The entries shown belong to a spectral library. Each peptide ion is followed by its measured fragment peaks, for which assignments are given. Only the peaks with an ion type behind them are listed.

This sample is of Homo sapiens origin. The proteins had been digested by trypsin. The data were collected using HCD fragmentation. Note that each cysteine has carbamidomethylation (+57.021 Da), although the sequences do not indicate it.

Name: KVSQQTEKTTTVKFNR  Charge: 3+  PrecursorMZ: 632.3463
	Masse 101.070, Int. 119 <imm Q>
	Masse 102.055, Int. 231 <imm E>
	Masse 112.087, Int. 104 <imm R-NH3>
	Masse 175.118, Int. 570 <y1>
	Masse 436.226, Int. 439 <y3>
	Masse 564.319, Int. 570 <y4>
	Masse 603.336, Int. 154 <y10-H2O++>
	Masse 626.669, Int. 580 <parent-NH3+++>
	Masse 663.386, Int. 239 <y5>
	Masse 764.430, Int. 202 <y6>
	Masse 801.393, Int. 147 <b7>
	Masse 834.433, Int. 1000 <y14++>
	Masse 865.477, Int. 456 <y7>
	Masse 966.527, Int. 393 <y8>
Conf.: 0.99

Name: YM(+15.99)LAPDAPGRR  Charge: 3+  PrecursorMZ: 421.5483
	Masse 112.087, Int. 60 <imm R-NH3>
	Masse 136.076, Int. 905 <imm Y>
	Masse 158.092, Int. 44 <y1-NH3>
	Masse 175.119, Int. 518 <y1>
	Masse 213.087, Int. 166 <internal-PD>
	Masse 233.131, Int. 44 <internal-M(+15.99)L-CO>
	Masse 234.638, Int. 92 <y4-NH3++>
	Masse 243.151, Int. 228 <y4++>
	Masse 247.107, Int. 132 <b2-CH4SO>
	Masse 261.126, Int. 42 <internal-M(+15.99)L>
	Masse 278.669, Int. 1000 <y5++>
	Masse 284.125, Int. 89 <internal-APD>
	Masse 311.105, Int. 156 <b2>
	Masse 360.193, Int. 61 <b3-CH4SO>
	Masse 371.218, Int. 45 <y3-NH3>
	Masse 382.219, Int. 42 <internal-APGR>
	Masse 384.708, Int. 366 <y7++>
	Masse 468.268, Int. 92 <y4-NH3>
	Masse 476.770, Int. 120 <y9++>
	Masse 485.296, Int. 102 <y4>
	Masse 539.307, Int. 96 <y5-NH3>
	Masse 556.330, Int. 114 <y5>
	Masse 594.298, Int. 52 <internal-PDAPGR>
	Masse 654.330, Int. 52 <y6-NH3>
	Masse 768.410, Int. 67 <y7>
Conf.: 0.99

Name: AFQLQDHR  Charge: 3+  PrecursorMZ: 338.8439
	Masse 110.072, Int. 103 <imm H>
	Masse 120.081, Int. 1000 <imm F>
	Masse 156.593, Int. 25 <y2++>
	Masse 175.120, Int. 333 <y1>
	Masse 191.119, Int. 359 <a2>
	Masse 214.156, Int. 64 <internal-QL-CO>
	Masse 219.113, Int. 51 <b2>
	Masse 242.151, Int. 23 <internal-QL>
	Masse 269.129, Int. 27 <y4-H2O++>
	Masse 269.623, Int. 97 <y4-NH3++>
	Masse 276.136, Int. 88 <internal-FQ>
	Masse 294.169, Int. 55 <y2-H2O>
	Masse 312.179, Int. 784 <y2>
	Masse 334.679, Int. 54 <y5++>
	Masse 389.704, Int. 100 <y6-H2O++>
	Masse 390.197, Int. 304 <y6-NH3++>
	Masse 427.206, Int. 130 <y3>
	Masse 538.238, Int. 60 <y4-NH3>
	Masse 555.265, Int. 208 <y4>
	Masse 668.350, Int. 179 <y5>
	Masse 779.384, Int. 23 <y6-NH3>
Conf.: 0.99